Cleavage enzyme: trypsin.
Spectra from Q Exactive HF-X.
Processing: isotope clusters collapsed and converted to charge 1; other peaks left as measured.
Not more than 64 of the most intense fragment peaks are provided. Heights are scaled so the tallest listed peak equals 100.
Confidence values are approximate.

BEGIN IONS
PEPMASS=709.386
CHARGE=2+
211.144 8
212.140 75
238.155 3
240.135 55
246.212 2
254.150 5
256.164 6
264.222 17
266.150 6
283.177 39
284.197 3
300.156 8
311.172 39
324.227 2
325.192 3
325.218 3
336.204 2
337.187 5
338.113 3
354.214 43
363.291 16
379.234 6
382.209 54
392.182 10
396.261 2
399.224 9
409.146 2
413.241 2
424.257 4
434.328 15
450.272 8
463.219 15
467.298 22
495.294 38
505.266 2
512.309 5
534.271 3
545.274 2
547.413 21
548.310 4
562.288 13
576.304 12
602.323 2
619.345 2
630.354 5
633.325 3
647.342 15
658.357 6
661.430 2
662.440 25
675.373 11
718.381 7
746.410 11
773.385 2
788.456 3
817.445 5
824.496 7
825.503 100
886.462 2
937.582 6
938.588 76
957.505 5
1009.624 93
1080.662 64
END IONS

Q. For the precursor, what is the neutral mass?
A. A neutral mass of 1416.757 Da follows from (m/z − 1.00728) × 2.

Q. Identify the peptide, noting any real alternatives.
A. GS[Phospho]LAALYDLAVLK[Label:2H(4)] (prob. 0.99)

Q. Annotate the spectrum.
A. {"y7": 825.503, "y9": 1009.624, "y8": 938.588, "y10": 1080.662, "b3-H3PO4": 240.135, "b5-H3PO4": 382.209, "b4-H3PO4": 311.172, "b6-H3PO4": 495.294, "y6": 662.440, "y5": 547.413, "y2": 264.222, "y3": 363.291, "y4": 434.328, "int(ALYD)": 463.219, "int(LYD)": 392.182, "int(DLAV)": 399.224, "int(DLA)": 300.156, "b7-H3PO4": 658.357, "int(LAA)": 256.164, "b10-H3PO4": 957.505, "b3": 338.113, "int(LAV)": 284.197, "b4": 409.146, "b9-H3PO4": 886.462, "int(LYDL)": 505.266, "b8-H3PO4": 773.385, "y2-H2O": 246.212}

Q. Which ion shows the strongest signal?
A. The m/z 825.503 peak is y7, meaning the last 7 residues (YDLAVLK), charge 1+.

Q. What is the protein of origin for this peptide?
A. Nuclear factor related to kappa-B-binding protein (NFRKB, Q6P4R8), residues 297 to 309.